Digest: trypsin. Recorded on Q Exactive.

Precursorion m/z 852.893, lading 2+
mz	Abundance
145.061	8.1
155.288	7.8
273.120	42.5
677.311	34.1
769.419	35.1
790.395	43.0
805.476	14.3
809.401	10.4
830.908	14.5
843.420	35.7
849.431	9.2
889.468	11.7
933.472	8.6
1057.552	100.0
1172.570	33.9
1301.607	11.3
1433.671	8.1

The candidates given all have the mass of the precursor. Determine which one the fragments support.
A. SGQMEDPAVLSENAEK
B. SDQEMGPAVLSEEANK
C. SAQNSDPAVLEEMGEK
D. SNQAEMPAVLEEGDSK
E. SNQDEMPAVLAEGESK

A: SGQMEDPAVLSENAEK. Matched ions (b and y): 7 for A, 4 for B, 0 for C, 0 for D and 0 for E.

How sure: 0.99
What each peak is: 145.061 -> b2 | 273.120 -> b3 | 677.311 -> y6 | 790.395 -> y7 | 889.468 -> y8 | 1057.552 -> y10 | 1172.570 -> y11